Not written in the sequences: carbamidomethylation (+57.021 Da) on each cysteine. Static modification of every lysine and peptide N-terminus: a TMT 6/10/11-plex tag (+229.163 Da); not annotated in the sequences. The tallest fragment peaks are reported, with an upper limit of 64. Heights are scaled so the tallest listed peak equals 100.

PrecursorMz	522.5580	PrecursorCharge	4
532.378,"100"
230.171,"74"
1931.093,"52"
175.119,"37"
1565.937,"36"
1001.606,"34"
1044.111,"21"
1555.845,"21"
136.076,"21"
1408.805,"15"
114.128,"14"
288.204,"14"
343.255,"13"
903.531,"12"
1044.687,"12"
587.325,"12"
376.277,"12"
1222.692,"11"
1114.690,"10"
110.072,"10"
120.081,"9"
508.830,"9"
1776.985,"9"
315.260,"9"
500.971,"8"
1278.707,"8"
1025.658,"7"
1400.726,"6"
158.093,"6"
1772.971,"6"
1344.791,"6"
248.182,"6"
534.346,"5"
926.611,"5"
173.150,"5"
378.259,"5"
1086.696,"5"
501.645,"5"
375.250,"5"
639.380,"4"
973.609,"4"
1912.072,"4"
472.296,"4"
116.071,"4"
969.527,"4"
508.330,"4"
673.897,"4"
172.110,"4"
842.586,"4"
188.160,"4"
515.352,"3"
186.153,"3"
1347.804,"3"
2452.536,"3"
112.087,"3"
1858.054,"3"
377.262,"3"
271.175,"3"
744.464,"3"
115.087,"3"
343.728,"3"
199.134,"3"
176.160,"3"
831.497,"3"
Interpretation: IEDGKLYYDKR
Chance of being right: 99%
Modified residues: only the fixed ones | Theoretical neutral mass: 2086.2031 Da | Precursor mass error: -0.1 ppm | Backbone bonds with an ion: 8 of 10 | Protein match: Sin3 histone deacetylase corepressor complex component SDS3 (SUDS3, Q9H7L9) | Protein positions: 257-267 | Neutral mass: 2086.203 Da | Order not fixed by the main ion series: G4-K5, Y8-D9
Matched peaks: 112.087 = imm. R-NH3; 136.076 = imm. Y; 158.093 = y1-NH3; 175.119 = y1; 230.171 = intact tag; 315.260 = a1; 343.255 = b1; 472.296 = b2; 500.971 = y8³⁺; 515.352 = y2-NH3; 532.378 = y2; 587.325 = b3; 639.380 = b7²⁺; 973.609 = a5; 1001.606 = b5; 1044.111 = parent²⁺; 1086.696 = a6; 1114.690 = b6; 1555.845 = b9

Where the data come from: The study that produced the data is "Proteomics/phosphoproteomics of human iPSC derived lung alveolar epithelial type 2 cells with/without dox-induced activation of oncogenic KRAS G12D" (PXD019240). The origin of the sample is Homo sapiens. Sample details: strain: iPSC line with NKX2-1 GFP and SFTPC tdTomato reporters; material: iPSC-derived alveolar epithelial type 2 cells; genotype: doxycycline-inducible KRAS G12D in AAVS1; extract: whole proteome; tmt mix: doxycycline vs vehicle. The digestion used trypsin. Instrument for these spectra: Q Exactive HF-X. Peaks come from MaxQuant's processed lists, in which most multiply charged fragments are given as 1+.